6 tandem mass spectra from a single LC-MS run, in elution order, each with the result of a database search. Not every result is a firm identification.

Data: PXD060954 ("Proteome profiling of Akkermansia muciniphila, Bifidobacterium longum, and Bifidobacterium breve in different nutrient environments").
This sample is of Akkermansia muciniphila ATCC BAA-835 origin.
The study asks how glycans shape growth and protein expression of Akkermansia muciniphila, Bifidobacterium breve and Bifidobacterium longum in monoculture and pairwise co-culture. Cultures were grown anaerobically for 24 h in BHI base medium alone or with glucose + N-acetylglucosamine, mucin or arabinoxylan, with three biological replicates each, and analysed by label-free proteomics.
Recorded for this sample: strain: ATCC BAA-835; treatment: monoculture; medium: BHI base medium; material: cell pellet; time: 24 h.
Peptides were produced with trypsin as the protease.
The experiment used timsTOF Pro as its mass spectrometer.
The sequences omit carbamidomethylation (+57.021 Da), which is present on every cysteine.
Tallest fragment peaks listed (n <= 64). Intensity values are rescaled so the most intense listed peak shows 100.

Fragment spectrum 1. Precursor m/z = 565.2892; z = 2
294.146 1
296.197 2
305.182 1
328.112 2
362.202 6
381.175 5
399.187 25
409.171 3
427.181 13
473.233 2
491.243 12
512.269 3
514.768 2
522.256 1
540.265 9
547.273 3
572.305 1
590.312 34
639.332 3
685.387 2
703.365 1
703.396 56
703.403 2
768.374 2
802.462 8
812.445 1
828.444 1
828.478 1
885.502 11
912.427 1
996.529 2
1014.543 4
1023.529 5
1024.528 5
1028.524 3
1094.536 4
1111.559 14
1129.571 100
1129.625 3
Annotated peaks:
- y(3), 305.18
- y(4), 362.20
- y(5), 491.24
- y(6), 590.31
- y(7), 703.40
- y(8), 802.46
- y(9), 885.50
- y(10), 1014.54
- b(3), 328.11
- b(4), 427.18
- b(5), 540.27
- b(6), 639.33
- b(7), 768.37
- b(9), 912.43
- y(5)-H2O, 473.23
- y(6)-H2O, 572.31
- y(7)-H2O, 685.39
- y(10)-H2O, 996.53
- b(4)-H2O, 409.17
- b(5)-H2O, 522.26
- a(4), 399.19
- a(5), 512.27
- prec, 1129.57
- T(-h2o)VI internal, 296.20
Top candidate: DET(-h2o)VIVEGSAK
Certainty: 85%
Modified residues: dehydration on T3
Elemental formula: C48H80N12O19
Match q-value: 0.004
Neutral mass: 1128.564 Da

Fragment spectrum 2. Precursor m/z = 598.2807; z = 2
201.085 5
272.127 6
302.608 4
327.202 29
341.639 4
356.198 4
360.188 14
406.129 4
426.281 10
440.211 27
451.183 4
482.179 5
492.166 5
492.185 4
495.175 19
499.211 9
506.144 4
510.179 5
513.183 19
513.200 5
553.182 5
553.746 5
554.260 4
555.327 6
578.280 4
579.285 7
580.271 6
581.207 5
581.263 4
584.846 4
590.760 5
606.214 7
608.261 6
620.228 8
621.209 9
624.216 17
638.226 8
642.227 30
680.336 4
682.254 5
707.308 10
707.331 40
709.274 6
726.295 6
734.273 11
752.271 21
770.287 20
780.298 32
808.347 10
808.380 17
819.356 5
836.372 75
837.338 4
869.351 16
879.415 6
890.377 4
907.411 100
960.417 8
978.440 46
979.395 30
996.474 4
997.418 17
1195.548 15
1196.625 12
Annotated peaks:
- y(4), 360.19
- y(5), 513.18
- y(6), 642.23
- y(7), 770.29
- y(8), 869.35
- y(9), 997.42
- b(3), 327.20
- b(7), 836.37
- b(8), 907.41
- b(9), 978.44
- y(2)-NH3, 201.09
- y(3)-NH3, 272.13
- y(5)-H2O, 495.18
- y(6)-H2O, 624.22
- y(7)-H2O, 752.27
- y(9)-H2O, 979.40
- b(7)-NH3, 819.36
- b(8)-NH3, 890.38
- a(7), 808.38
- a(8), 879.42
- prec, 1195.55
- VQEE(al) internal, 510.18
Top candidate: VVQVQEEAAQA, carrying an aluminium ion in place of three protons (+23.958 Da) at an undetermined site
Certainty: 90%
Neutral mass: 1194.547 Da

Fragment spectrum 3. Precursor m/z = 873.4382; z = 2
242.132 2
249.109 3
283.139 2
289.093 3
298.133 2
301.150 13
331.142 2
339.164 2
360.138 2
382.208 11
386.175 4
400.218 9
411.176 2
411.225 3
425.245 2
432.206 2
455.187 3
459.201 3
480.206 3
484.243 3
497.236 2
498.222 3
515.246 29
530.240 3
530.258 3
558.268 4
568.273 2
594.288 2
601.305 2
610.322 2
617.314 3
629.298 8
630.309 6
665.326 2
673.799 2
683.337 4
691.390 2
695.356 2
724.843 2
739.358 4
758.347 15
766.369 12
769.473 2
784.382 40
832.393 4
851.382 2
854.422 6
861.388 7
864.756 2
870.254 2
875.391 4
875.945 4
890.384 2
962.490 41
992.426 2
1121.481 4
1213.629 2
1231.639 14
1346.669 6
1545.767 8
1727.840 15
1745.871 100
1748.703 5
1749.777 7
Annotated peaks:
- y(3), 411.23
- y(5), 610.32
- y(9), 962.49
- y(12), 1231.64
- y(13), 1346.67
- b(3), 301.15
- b(4), 400.22
- b(5), 515.25
- b(7), 683.34
- b(8), 784.38
- y(12)-H2O, 1213.63
- b(3)-H2O, 283.14
- b(4)-H2O, 382.21
- b(5)-H2O, 497.24
- b(5)-NH3, 498.22
- b(6)-H2O, 594.29
- b(7)-H2O, 665.33
- b(8)-H2O, 766.37
- prec, 1745.87
Top candidate: AQTVDPATPPTGQAYTK
Certainty: 90%
Modified residues: none
Elemental formula: C76H120N20O27
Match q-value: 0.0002
Neutral mass: 1744.862 Da

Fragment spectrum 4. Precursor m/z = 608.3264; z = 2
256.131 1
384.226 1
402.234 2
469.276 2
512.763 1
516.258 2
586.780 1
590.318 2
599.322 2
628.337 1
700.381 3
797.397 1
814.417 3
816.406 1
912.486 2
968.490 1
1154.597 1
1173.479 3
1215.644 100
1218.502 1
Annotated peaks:
- y(4), 402.23
- y(9), 912.49
- b(4), 516.26
- b(6), 700.38
- b(7), 814.42
- b(9), 968.49
- y(4)-H2O, 384.23
- b(7)-NH3, 797.40
- prec-H2O^2, 599.32
- prec, 1215.64
Top candidate: FRPDIANPGTK
Certainty: 90%
Modified residues: none
Elemental formula: C54H86N16O16
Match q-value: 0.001
Neutral mass: 1214.638 Da

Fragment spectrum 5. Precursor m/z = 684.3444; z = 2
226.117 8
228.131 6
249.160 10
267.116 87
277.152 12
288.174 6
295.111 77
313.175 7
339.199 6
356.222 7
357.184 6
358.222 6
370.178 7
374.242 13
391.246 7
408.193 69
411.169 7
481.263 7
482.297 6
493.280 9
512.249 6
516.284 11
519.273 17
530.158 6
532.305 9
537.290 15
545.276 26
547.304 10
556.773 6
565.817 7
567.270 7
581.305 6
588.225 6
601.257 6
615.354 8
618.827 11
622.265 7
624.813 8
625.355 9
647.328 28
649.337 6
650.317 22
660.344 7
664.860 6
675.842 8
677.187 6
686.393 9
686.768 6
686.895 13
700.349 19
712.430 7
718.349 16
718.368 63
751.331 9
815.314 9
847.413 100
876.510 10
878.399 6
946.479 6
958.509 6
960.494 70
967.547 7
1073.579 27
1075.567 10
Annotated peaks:
- y(3), 374.24
- y(5), 532.31
- y(6), 647.33
- y(7), 718.37
- y(8), 847.41
- y(9), 960.49
- y(10), 1073.58
- y(10)^2, 537.29
- y(11)^2, 618.83
- b(2), 295.11
- b(3), 408.19
- b(5), 650.32
- y(7)-H2O, 700.35
- a(2), 267.12
- LN internal, 228.13
- YL-CO internal, 249.16
- YL internal, 277.15
Top candidate: MYLLEADGTLNK
Certainty: 99%
Modified residues: none
Elemental formula: C60H98N14O20S
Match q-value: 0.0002
Neutral mass: 1366.674 Da

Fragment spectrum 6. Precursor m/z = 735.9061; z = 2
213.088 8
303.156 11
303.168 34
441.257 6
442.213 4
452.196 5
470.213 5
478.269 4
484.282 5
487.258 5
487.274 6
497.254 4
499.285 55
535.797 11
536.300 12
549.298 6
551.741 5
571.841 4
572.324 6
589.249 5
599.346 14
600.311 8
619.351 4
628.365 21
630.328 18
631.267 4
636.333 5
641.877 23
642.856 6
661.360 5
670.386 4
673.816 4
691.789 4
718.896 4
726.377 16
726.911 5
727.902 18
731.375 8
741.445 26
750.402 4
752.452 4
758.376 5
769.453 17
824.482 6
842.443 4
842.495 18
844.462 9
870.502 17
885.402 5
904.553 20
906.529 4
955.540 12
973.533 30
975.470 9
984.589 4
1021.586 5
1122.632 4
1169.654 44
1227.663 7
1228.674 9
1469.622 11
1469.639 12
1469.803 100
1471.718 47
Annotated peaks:
- y(5), 599.35
- y(7), 769.45
- y(8), 870.50
- y(12), 1228.67
- b(6), 600.31
- b(8), 758.38
- y(4)-H2O, 484.28
- y(10)-NH3^2, 549.30
- b(5)-NH3, 470.21
- prec, 1469.80
Top candidate: LQGGMLTGLPVLDR via the M+1 peak
Certainty: 70%
Neutral mass: 1469.798 Da (M+1 peak)